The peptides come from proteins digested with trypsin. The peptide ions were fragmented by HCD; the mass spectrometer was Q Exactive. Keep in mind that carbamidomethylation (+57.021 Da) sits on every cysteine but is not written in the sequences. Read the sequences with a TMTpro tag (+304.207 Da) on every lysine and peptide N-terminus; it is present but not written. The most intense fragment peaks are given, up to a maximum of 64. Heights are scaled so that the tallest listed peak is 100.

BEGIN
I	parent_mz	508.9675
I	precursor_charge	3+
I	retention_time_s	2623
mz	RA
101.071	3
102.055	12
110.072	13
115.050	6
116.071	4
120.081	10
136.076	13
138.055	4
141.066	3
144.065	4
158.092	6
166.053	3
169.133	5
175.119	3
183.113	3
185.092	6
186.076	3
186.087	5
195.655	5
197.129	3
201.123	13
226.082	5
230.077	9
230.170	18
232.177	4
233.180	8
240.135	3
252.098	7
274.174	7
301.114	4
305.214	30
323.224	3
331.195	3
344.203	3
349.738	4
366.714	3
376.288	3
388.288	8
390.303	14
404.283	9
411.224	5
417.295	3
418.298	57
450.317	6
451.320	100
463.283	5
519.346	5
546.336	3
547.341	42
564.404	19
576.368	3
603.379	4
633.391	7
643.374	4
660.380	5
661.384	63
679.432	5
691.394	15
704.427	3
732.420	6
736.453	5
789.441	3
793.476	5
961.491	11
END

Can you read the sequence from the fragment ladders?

Since the precursor at m/z 508.9675 has charge 3+, its neutral mass is 1523.881 Da.

y ladder, read from the C-terminal end, beginning with water plus a proton (19.018):
y1 451.320: +432.302 = K(+304.21)
y2 564.404: +113.084 = L/I
y3 679.432: +115.028 = D
y4 736.453: +57.021 = G
y5 793.476: +57.023 = G
Gap between the last y ion and the whole peptide (MH+): 731.41 = an open gap

b series (read from the N-terminus; start 1.007, a proton):
b1 418.298: +417.291 = L/I with the terminal +304.21
b2 547.341: +129.043 = E
b3 661.384: +114.043 = N
b4 732.420: +71.036 = A
b5 789.441: +57.021 = G
b7 961.491: +172.050 = maybe D + G; order not shown
Final b -> MH+ less water: 545.39 = maybe K(+304.21) + L/I; order not shown

matched_peptide = LENAGGDLK; calculated_mass = 1523.880 Da. Caveat: nothing in these steps tells L from I.

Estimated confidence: 99%
Interpreted peaks: 451.320 y1; 661.384 b3; 418.298 b1; 547.341 b2; 305.214 whole tag; 564.404 y2; 390.303 a1; 102.055 immonium E; 961.491 b7; 230.077 int(GGD); 633.391 a3; 158.092 int(NA-CO); 115.050 int(GG); 732.420 b4; 679.432 y3; 736.453 y4; 793.476 y5; 519.346 a2; 186.087 int(NA); 301.114 int(AGGD); 643.374 b3-H2O; 704.427 a4; 789.441 b5